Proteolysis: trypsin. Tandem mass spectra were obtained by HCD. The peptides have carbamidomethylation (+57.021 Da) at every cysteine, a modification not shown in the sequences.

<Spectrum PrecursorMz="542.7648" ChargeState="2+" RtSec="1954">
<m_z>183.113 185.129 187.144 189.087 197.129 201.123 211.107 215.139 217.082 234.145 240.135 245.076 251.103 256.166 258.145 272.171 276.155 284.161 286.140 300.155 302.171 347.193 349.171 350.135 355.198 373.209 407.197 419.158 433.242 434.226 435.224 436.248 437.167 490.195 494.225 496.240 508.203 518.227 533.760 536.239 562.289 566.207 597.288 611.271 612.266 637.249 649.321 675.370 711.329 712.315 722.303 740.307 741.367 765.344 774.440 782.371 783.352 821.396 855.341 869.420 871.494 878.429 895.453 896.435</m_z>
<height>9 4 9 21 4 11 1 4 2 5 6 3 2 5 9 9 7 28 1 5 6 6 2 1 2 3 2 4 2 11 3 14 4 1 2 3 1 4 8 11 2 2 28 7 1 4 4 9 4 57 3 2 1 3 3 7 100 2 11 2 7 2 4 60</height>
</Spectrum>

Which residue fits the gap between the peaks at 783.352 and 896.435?
A gap of 113.083 fits leucine or isoleucine (L/I), residue mass 113.084.

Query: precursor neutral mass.
1083.515 Da, the result of (m/z minus 1.00728) times 2.

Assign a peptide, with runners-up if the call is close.
STLADYSAQ(deam)K (0.99)

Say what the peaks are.
783.352 y7; 896.435 y8; 712.315 y6; 284.161 b3-H2O; 597.288 y5; 189.087 b2; 434.226 y4; 187.144 int(TL-CO); 258.145 y2-H2O; 533.760 precursor-H2O++; 276.155 y2; 302.171 b3; 347.193 y3; 300.155 int(LAD); 197.129 int(TL-H2O); 185.129 int(LA); 215.139 int(TL); 437.167 int(ADYS); 373.209 b4; 765.344 y7-H2O; 251.103 int(YS); 878.429 y8-H2O; 355.198 b4-H2O; 350.135 int(ADY)

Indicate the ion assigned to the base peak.
The peak at m/z 783.352 is assigned to y7, which represents the last 7 residues (ADYSAQK), charge 1+.